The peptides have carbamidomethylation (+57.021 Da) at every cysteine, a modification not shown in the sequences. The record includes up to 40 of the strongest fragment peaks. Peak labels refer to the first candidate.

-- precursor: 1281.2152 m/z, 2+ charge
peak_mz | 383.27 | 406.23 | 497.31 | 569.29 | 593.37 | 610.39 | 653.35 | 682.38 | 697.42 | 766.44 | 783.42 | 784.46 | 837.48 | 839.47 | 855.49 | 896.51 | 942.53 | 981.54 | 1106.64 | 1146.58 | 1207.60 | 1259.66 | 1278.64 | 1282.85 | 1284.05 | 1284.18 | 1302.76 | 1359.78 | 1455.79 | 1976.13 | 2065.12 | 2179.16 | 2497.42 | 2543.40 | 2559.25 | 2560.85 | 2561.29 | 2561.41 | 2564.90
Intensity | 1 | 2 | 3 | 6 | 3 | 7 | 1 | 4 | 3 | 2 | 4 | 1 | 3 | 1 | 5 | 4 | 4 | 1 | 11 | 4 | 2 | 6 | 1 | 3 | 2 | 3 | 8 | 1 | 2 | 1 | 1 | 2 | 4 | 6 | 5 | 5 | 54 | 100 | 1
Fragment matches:
ion	m/z
b4	383.27
y4	406.23
b5	497.31
y5	569.29
b6-17	593.37
b6	610.39
y6	682.38
b7	697.42
y7	783.42
b8	784.46
b9-18	837.48
b9	855.49
y8	896.51
b10	942.53
b11-18	981.54
y10	1106.64
b12	1146.58
b13	1259.66
y12	1302.76
b15	1455.79
b20-17	1976.13
y20	2065.12
y21	2179.16
precursor	2561.41
Leading candidate: GVILNISSASGM[+15.9949]LPVPLLTIYSATK
Est. probability: 0.99
Not ruled out: none
Modifications: oxidation on M12
Mass error: -1.1 ppm
Share of listed intensity explained: 68%
Backbone bonds with an ion: 15 of 24
From protein: Very-long-chain 3-oxoacyl-CoA reductase (Hsd17b12, O70503)
Position in protein: 182-206
Residues the ladder does not order: G1-L4, G11-M12, P14-V15, P16-L17, S22-K25

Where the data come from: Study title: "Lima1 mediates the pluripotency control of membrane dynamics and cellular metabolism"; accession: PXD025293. Material from Mus musculus was analysed. Experimental condition: treatment: proximity-dependent biotinylation of Lima1 interactors; extract: anti-biotin antibody enrichment of biotinylated peptides. The sample was digested using trypsin. Note that the instrument was timsTOF Pro. Charge deconvolution was applied to those fragments whose charge was readable.